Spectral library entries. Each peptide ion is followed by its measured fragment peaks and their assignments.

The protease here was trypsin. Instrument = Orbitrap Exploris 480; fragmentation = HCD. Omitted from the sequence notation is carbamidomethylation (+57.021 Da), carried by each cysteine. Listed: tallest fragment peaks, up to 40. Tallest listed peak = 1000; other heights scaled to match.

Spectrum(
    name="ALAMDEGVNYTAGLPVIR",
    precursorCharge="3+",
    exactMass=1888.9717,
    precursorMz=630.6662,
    mz_values=[101.071, 102.055, 120.081, 129.102, 130.086, 136.076, 143.118, 147.113, 157.133, 169.133, 175.119, 185.128, 197.128, 201.123, 213.123, 242.665, 256.165, 260.196, 345.174, 373.172, 484.324, 597.413, 621.844, 654.430, 668.331, 725.467, 775.410, 787.356, 826.515, 836.410, 888.494, 900.477, 901.463, 902.455, 935.450, 989.579, 1000.552, 1048.535, 1103.621, 1113.632],
    intensity_values=[98, 95, 251, 369, 133, 898, 120, 342, 805, 117, 247, 744, 110, 132, 131, 179, 293, 119, 104, 140, 1000, 99, 100, 923, 94, 867, 508, 109, 522, 103, 130, 104, 301, 137, 179, 137, 260, 124, 132, 145],
    ion=["", "imm E", "", "", "", "imm Y", "", "", "a2", "internal PV-CO", "y1", "b2", "internal PV", "", "", "y4^2", "b3", "", "", "", "y4", "y5", "y12-NH3^2", "y6", "", "y7", "", "", "y8", "", "", "", "y17-NH3^2", "", "", "y9", "", "", "y10", ""]
)
P(correct): 0.99